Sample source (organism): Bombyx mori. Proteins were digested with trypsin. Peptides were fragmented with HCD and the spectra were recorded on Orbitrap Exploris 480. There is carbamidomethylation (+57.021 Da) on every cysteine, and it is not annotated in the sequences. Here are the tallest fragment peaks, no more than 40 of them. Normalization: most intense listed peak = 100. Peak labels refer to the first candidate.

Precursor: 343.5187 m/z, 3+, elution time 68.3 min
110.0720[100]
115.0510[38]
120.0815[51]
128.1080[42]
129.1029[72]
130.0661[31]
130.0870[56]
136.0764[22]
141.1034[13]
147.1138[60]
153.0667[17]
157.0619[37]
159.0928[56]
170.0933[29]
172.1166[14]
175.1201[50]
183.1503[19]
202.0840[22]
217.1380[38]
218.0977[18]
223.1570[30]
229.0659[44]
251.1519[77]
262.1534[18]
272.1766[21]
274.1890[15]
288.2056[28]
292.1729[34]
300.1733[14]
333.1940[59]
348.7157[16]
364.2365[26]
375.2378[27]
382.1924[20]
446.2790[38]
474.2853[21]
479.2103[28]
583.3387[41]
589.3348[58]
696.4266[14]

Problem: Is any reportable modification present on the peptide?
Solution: No modifications to list.

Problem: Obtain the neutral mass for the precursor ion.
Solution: Using (m/z − 1.00728) × 3, the mass is 1027.534 Da.

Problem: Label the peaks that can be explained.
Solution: y1 147.1138, y2 333.1940, y3 446.2790, y4 583.3387, y4(2+) 292.1729, y5 696.4266, y5(2+) 348.7157, b2 202.0840, y1-18 129.1029, y1-17 130.0870, int IHL 364.2365, int MIH 382.1924, H immonium 110.0720, W immonium 159.0928

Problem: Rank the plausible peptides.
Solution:
1. SNMIHLWK	0.99